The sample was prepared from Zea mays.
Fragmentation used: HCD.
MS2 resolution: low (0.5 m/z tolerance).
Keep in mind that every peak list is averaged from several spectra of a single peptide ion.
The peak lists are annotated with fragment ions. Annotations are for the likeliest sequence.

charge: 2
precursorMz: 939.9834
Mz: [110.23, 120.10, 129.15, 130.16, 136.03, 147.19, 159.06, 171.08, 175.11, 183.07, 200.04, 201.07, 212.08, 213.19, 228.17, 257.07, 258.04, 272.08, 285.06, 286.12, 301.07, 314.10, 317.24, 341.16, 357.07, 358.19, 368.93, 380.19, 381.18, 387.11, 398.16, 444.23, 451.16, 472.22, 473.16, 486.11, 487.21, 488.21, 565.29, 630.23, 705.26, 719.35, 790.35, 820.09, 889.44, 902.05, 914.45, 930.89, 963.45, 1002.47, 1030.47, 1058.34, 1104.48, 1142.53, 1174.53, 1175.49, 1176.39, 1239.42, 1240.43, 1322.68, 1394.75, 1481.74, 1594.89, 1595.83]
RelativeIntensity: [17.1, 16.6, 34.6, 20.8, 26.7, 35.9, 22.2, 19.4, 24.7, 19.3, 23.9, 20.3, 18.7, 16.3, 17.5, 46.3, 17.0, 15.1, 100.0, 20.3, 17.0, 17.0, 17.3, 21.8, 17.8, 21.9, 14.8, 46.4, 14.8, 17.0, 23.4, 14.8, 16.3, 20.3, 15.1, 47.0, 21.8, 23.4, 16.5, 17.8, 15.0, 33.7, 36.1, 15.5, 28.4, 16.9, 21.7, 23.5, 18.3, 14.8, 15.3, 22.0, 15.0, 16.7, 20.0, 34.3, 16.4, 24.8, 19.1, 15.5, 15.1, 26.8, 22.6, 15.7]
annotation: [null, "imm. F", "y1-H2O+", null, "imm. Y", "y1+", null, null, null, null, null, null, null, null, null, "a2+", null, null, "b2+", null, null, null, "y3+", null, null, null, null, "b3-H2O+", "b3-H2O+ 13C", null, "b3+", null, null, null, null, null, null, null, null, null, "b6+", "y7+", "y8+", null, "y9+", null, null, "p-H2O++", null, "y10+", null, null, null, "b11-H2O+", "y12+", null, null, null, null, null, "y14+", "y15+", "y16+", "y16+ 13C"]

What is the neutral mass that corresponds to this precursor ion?
Evaluating 2 × (m/z − 1.00728) gives 1877.952 Da.

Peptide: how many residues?
Peptide length = 18 residues.

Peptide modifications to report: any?
None.

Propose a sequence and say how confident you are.
1. HFISGYTALVAGTEDGIK: 99%

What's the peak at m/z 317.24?
m/z 317.24 is y3+: the last 3 residues (GIK), charge 1+.

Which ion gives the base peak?
The annotation at m/z 285.06 is b2+, which stands for the first 2 residues (HF), charge 1+.